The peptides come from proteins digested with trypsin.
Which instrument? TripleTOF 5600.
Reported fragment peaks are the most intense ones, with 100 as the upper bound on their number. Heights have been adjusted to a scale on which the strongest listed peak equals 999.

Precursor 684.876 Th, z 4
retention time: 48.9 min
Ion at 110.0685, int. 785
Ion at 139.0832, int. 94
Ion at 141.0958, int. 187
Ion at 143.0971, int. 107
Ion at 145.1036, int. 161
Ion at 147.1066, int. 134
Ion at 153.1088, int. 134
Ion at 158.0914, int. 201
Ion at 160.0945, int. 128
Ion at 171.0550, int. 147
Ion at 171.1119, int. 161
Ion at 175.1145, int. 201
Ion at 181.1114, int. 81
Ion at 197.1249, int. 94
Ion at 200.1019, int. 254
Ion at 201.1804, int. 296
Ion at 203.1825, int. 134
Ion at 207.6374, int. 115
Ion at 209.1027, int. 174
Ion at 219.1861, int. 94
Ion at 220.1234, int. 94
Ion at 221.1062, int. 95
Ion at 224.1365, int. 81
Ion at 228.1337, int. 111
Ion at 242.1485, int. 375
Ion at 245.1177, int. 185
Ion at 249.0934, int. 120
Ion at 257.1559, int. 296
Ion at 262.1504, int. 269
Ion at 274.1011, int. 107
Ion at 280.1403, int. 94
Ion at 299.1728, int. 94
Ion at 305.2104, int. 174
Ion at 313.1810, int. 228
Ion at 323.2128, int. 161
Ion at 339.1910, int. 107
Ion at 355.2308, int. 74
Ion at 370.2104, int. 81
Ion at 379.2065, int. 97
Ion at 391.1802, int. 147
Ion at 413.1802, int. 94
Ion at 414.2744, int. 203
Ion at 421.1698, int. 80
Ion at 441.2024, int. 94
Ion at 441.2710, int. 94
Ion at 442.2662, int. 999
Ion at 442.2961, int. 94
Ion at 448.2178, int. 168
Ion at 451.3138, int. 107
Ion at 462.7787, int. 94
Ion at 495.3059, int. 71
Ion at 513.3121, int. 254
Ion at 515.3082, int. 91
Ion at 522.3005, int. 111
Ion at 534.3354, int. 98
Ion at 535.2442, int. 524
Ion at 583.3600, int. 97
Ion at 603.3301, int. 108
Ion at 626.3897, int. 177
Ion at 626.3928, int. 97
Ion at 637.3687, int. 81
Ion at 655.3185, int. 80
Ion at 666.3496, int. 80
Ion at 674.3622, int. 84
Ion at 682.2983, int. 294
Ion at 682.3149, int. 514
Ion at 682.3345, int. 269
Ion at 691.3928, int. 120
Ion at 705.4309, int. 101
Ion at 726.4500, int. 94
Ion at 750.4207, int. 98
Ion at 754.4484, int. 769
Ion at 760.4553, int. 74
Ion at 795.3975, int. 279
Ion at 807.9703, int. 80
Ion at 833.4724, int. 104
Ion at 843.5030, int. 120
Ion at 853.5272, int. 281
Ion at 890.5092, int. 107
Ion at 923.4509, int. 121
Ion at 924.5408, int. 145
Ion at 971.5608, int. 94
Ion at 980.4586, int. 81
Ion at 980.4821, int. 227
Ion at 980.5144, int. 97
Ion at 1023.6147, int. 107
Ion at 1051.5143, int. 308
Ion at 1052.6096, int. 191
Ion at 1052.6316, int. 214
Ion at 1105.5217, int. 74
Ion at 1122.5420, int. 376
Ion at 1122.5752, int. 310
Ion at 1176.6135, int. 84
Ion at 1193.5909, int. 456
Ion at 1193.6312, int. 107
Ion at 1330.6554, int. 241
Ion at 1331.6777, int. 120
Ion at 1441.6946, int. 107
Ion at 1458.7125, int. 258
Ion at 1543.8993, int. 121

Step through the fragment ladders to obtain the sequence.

The 4+ precursor ion, m/z 684.876, has neutral mass 2735.475 Da.

The y-ion series, read from the C-terminus, with a start of 19.018 (water plus a proton):
y2 262.1504: +243.1326 = a mass that would fit R + S
y? 448.2178: +186.0674 = a mass that would fit W, or A + D, or E + G
y? 535.2442: +87.0264 = S
y? 682.3149: +147.0707 = F
y? 795.3975: +113.0826 = L/I
y? 923.4509: +128.0534 = Q
y? 980.4821: +57.0312 = G
y? 1051.5143: +71.0322 = A
y? 1122.5420: +71.0277 = A
y? 1193.5909: +71.0489 = A
y? 1330.6554: +137.0645 = H
y? 1458.7125: +128.0571 = Q
Gap between the last y ion and the whole peptide (MH+): 1277.77 = residues not identified by this step

Reading from the N-terminal end, the b series starts at a proton (1.007):
b1 442.2662: +441.2589 = H with the terminal +304.21
b2 513.3121: +71.0459 = A
b3 626.3928: +113.0807 = L/I
b? 754.4484: +128.0556 = a mass that would fit Q, or A + G
b? 853.5272: +99.0788 = V
b? 1052.6096: +199.0824 = a mass that would fit A + Q
b? 1543.8993: +491.2897 = residues not identified by this step

The complement of y 1458.7125 lies 226.17 from b 1052.6096: possibly L/I + L/I

That gives (itraq8)-HAL[128.0556 Da]V[199.0824 Da][226.17 Da]QHAAAGQLFS[186.0674 Da][243.1326 Da]; these steps do not settle the rest. L stands for leucine or isoleucine, which have the same mass.

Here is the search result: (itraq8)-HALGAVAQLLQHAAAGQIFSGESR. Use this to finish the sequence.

The gap of 128.0556 is GA, calculated 128.059.
The gap of 199.0824 is AQ, calculated 199.096.
The gap of 226.17 is LL, calculated 226.168.
The gap of 186.0674 is GE, calculated 186.064.
The gap of 243.1326 is SR, calculated 243.133.
Calculated mass 2735.477 Da; observed 2735.475 Da.

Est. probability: 99%
Marked peaks:
H immonium 110.0685
y1-NH3 158.0914
int. LG 171.1119
int. AQ 200.1019
int. HA 209.1027
int. GAV 228.1337
int. QL 242.1485
b2++ 257.1559
y2 262.1504
int. SGE 274.1011
int. HAA 280.1403
int. VAQ 299.1728
cleaved tag 305.2104
int. QLL 355.2308
int. AVAQ 370.2104
int. LQH 379.2065
a1 414.2744
int. FSGE 421.1698
b1 442.2662
y4 448.2178
b7++ 462.7787
b2-H2O 495.3059
b2 513.3121
b12+++ 515.3082
y5 535.2442
b9++ 583.3600
b3 626.3928
y6 682.3149
b5 754.4484
y7 795.3975
b13++ 807.9703
b14++ 843.5030
b6 853.5272
y8 923.4509
b7 924.5408
b17++ 971.5608
y9 980.4821
y10 1051.5143
b8 1052.6096
y11-NH3 1105.5217
y11 1122.5420
y12 1193.5909
y13 1330.6554
y14-NH3 1441.6946
y14 1458.7125
b12 1543.8993